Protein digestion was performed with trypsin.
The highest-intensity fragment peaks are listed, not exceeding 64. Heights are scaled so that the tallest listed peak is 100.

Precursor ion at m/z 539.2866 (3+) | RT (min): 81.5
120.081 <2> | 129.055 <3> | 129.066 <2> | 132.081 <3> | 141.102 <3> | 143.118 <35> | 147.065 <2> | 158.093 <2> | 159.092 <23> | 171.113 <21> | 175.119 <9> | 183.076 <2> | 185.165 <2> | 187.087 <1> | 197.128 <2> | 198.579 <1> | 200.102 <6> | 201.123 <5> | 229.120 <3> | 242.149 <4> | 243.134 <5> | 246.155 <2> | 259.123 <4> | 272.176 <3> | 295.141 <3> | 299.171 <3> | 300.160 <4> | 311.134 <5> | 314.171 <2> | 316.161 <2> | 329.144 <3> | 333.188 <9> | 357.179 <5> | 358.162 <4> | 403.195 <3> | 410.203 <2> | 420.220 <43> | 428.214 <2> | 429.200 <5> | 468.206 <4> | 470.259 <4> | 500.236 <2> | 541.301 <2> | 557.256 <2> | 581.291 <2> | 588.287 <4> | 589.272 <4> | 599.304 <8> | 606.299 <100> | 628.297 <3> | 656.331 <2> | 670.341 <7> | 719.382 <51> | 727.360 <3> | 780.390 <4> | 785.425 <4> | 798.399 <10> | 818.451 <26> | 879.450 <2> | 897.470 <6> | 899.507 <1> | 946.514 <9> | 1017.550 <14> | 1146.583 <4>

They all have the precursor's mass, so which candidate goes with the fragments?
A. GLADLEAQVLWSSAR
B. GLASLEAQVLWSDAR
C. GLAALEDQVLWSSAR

A, namely GLADLEAQVLWSSAR. b and y ions that find a matching peak: 18 for A, 4 for B and 13 for C.

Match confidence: 0.99
Ions assigned:
mz,ion
143.12,a2+
158.09,y1-NH3+
159.09,imm W
171.11,b2+
175.12,y1+
200.10,int. AQ
201.12,int. DL-CO
229.12,int. DL
242.15,b3+
243.13,int. LE
246.16,y2+
295.14,y5-NH3++
299.17,int. AQV
311.13,int. EAQ-H2O
314.17,int. LEA
316.16,y3-NH3+
329.14,int. EAQ
333.19,y3+
357.18,b4+
358.16,int. DLE
403.20,y4-NH3+
420.22,y4+
428.21,int. EAQV
429.20,int. ADLE
470.26,b5+
581.29,b6-H2O+
588.29,y5-H2O+
589.27,y5-NH3+
599.30,b6+
606.30,y5+
670.34,b7+
719.38,y6+
780.39,b8-H2O+
798.40,b8+
818.45,y7+
879.45,b9-H2O+
897.47,b9+
946.51,y8+
1017.55,y9+
1146.58,y10+